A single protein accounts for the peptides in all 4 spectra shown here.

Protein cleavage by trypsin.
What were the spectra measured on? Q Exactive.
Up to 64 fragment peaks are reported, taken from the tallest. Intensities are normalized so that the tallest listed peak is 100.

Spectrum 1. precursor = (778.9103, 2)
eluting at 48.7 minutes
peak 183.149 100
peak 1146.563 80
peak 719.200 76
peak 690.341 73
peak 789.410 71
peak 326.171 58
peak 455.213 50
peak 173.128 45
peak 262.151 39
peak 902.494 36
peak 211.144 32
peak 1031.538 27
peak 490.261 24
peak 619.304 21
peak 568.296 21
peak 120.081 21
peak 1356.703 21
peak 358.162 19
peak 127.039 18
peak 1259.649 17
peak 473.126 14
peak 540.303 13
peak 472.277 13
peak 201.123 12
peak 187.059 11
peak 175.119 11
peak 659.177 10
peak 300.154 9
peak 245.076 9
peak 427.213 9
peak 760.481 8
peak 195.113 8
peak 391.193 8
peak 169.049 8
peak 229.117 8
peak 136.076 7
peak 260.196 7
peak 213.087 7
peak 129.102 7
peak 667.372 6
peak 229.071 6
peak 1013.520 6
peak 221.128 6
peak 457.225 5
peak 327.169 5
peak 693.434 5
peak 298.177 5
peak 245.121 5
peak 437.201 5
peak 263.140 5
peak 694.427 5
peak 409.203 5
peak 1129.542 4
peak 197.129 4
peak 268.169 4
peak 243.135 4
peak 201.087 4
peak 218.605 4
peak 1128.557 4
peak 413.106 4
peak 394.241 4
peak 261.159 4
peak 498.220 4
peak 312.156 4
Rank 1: SIPIDELVAEVESR (confidence 0.99)
Annotated peaks: a2 (173.128); y1 (175.119); int. IP-CO (183.149); int. AE (201.087); b2 (201.123); int. IP (211.144); int. ID (229.117); int. EL (243.135); int. DE (245.076); y2-NH3 (245.121); y2 (262.151); b3 (298.177); int. VAE (300.154); int. PID (326.171); int. IDE (358.162); y3 (391.193); int. PIDE (455.213); y4 (490.261); int. PIDEL (568.296); y5 (619.304); y6 (690.341); y7 (789.410); y8 (902.494); y9-H2O (1013.520); y9 (1031.538); y10-H2O (1128.557); y10-NH3 (1129.542); y10 (1146.563); y11 (1259.649); y12 (1356.703)

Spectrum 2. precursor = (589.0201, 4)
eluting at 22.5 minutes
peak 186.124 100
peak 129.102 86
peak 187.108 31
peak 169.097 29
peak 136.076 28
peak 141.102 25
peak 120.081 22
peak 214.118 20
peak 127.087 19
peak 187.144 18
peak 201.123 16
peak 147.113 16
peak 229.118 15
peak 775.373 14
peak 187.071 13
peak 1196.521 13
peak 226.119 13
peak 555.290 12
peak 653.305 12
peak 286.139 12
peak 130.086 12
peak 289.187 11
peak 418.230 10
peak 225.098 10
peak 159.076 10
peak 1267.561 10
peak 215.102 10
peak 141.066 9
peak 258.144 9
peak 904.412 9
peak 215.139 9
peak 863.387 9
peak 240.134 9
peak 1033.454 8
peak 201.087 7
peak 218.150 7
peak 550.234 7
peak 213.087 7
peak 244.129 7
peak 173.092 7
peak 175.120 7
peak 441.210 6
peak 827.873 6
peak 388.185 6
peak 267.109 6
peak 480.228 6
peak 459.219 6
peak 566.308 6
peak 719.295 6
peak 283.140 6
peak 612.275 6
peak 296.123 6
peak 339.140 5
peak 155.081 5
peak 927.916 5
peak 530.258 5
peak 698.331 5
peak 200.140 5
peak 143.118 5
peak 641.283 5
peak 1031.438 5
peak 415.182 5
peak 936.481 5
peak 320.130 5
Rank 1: NVADVEASGDKAYEEGYHEAAK (confidence 0.99)
Annotated peaks: y1-H2O (129.102); y1-NH3 (130.086); imm. Y (136.076); y1 (147.113); a2 (186.124); y2-H2O (200.140); y2-NH3 (201.123); b2 (214.118); y2 (218.150); int. VAD (286.139); y3 (289.187); y7++ (388.185); int. ADVE (415.182); y4 (418.230); y5 (555.290); y12++ (698.331); y7 (775.373); y15++ (827.873); y16++ (863.387); y8 (904.412); y17++ (927.916); y9 (1033.454); y10 (1196.521); y11 (1267.561)

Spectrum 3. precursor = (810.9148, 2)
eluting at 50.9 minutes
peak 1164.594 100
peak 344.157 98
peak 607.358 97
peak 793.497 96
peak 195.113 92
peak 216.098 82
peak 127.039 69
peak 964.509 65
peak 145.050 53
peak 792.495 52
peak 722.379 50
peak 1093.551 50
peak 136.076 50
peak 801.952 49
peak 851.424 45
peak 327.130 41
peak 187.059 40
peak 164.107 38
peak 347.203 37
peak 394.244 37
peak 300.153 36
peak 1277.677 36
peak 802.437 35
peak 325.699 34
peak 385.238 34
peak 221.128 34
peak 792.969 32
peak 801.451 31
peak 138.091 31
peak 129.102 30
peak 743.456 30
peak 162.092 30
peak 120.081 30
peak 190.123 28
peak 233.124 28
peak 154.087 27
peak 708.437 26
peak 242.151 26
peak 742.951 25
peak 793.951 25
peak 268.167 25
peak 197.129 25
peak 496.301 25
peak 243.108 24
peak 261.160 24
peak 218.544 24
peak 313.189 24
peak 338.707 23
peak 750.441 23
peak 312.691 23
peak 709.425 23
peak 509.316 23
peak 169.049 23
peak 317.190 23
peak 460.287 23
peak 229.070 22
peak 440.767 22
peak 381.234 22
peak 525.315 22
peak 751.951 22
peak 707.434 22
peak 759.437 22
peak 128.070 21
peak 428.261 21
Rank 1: TNQLAELEDFLRAT (confidence 0.99)
Annotated peaks: imm. F (120.081); b2 (216.098); int. QLA (313.189); b3-NH3 (327.130); b3 (344.157); y3 (347.203); y4 (460.287); y5 (607.358); y6 (722.379); y7 (851.424); y8 (964.509); y9 (1093.551); y10 (1164.594); y11 (1277.677)

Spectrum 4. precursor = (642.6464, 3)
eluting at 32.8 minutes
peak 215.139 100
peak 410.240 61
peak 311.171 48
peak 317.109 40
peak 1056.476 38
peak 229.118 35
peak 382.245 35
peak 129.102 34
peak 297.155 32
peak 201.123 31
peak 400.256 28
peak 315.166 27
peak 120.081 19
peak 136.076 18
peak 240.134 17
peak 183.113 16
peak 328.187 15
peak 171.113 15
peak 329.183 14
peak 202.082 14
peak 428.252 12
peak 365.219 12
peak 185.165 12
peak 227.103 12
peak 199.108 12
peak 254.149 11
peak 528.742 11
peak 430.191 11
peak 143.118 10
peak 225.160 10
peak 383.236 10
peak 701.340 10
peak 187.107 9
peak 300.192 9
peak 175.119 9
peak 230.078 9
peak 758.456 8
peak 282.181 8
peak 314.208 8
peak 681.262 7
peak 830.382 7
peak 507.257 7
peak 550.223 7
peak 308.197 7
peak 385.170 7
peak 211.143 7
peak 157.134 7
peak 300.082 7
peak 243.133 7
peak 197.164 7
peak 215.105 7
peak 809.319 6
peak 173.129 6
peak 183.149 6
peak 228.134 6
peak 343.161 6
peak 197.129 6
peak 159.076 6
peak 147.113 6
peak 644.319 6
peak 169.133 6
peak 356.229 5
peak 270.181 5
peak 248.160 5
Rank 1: LDVLSNDLPEEGHMQTK (confidence 0.99)
Annotated peaks: y1-H2O (129.102); y1 (147.113); a2 (201.123); b2 (229.118); y2 (248.160); a3 (300.192); b3 (328.187); y4 (507.257); y9++ (528.742); y5 (644.319); y6 (701.340); y7 (830.382); y9 (1056.476)

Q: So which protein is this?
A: Clathrin heavy chain (AA0117_g6083, A0A177DR56, Alternaria alternata).